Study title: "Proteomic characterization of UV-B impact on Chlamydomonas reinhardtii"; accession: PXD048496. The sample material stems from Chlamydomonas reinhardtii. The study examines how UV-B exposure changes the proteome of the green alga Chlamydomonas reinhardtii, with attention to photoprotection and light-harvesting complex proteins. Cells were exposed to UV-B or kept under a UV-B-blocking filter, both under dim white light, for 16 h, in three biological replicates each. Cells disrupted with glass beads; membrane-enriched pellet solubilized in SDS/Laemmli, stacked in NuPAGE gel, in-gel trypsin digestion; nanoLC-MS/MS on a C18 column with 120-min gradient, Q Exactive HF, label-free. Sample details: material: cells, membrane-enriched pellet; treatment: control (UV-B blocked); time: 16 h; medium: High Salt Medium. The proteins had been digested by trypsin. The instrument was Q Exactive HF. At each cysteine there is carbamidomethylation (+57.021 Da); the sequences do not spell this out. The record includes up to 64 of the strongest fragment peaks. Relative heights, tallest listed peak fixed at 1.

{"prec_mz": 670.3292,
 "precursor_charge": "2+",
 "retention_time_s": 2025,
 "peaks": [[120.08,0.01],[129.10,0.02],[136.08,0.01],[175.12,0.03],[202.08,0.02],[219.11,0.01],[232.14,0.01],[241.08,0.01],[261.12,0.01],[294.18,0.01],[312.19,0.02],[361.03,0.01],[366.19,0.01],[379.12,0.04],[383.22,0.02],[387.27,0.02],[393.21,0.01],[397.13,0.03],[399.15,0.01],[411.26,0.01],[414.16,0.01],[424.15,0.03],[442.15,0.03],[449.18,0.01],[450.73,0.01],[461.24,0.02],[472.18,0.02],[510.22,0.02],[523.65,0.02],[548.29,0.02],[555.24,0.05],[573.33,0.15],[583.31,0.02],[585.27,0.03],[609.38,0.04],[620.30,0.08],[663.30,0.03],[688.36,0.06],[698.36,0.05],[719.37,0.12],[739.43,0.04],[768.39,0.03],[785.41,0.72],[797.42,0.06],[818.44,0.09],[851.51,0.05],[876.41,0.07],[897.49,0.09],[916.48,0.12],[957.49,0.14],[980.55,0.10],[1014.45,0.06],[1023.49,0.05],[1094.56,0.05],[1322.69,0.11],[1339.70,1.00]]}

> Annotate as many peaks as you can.
785.41 y7; 573.33 y5; 688.36 y6; 555.24 b5; 175.12 y1; 768.39 y7-NH3; 424.15 b4-H2O; 442.15 b4; 387.27 y3; 241.08 b2; 393.21 y7²⁺; 414.16 a4; 399.15 PDGE internal

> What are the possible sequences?
- (-17.03)-QESNLPDGEVLR (confidence 99%)

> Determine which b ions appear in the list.
b2, b4 and b5.

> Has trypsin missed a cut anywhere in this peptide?
The peptide contains none.

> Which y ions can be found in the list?
y1, y3, y5, y6 and y7.